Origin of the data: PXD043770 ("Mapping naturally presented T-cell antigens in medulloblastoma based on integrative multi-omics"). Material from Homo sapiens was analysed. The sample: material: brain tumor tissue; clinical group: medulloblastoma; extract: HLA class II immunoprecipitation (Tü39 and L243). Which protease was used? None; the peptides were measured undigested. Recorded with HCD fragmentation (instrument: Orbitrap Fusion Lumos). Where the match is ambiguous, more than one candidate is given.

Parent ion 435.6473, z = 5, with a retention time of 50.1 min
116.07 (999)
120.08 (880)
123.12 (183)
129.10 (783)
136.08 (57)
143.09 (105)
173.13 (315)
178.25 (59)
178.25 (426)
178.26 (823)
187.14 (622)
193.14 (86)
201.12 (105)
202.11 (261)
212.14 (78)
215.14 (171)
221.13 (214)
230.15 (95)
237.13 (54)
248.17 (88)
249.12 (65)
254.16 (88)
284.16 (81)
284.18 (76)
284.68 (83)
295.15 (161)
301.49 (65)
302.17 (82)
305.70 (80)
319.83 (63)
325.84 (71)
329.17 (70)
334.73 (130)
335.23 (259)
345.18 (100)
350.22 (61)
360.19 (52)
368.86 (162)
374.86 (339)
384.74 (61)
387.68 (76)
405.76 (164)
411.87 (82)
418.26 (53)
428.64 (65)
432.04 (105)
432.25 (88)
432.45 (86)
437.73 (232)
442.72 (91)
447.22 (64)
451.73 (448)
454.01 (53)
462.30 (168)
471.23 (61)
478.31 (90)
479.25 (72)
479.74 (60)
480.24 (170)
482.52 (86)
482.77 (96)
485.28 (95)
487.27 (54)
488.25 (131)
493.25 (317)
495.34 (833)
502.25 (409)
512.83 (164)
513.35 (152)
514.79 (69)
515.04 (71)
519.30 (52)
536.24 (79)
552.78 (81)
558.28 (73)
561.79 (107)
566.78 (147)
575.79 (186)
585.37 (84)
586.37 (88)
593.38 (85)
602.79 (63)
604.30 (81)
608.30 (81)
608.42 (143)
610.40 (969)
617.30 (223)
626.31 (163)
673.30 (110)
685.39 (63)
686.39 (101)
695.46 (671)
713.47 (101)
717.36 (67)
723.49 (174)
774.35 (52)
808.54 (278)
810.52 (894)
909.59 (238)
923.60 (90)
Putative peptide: TKDTYRHTFTLSLPRLKP
Confidence in the match: 0.99
Formula: C99H160N28O27; Intensity explained: 55%; Backbone bonds with an ion: 11 of 17; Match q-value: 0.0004; Protein: Macrophage colony-stimulating factor 1 receptor (CSF1R, P07333); Position in protein: 356-373; Organism: Homo sapiens
Ions assigned: [(116.07, "y1"), (120.08, "imm(F)"), (136.08, "imm(Y)"), (173.13, "internal LS-CO"), (187.14, "internal TL-CO"), (201.12, "internal LS"), (212.14, "b2-H2O"), (215.14, "internal TL"), (221.13, "internal TF-CO"), (230.15, "b2"), (249.12, "internal TF"), (254.16, "internal PR"), (284.16, "internal TLS-H2O"), (301.49, "b7^3+"), (302.17, "internal TLS"), (305.70, "y5^2+"), (345.18, "b3"), (405.76, "y7^2+"), (432.04, "precursor-H2O^5+"), (432.25, "precursor-NH3^5+"), (432.45, "precursor-NH3^5+ M+1"), (442.72, "b7-H2O^2+"), (451.73, "b7^2+"), (462.30, "y8^2+"), (493.25, "b8-H2O^2+"), (495.34, "y4-H2O"), (502.25, "b8^2+"), (512.83, "y9^2+"), (513.35, "y4"), (536.24, "internal DTYR"), (558.28, "internal TYRH"), (566.78, "b9-H2O^2+"), (575.79, "b9^2+"), (593.38, "y5-NH3"), (610.40, "y5"), (617.30, "b10-H2O^2+"), (626.31, "b10^2+"), (717.36, "b12-H2O^2+"), (723.49, "y6"), (810.52, "y7"), (923.60, "y8")]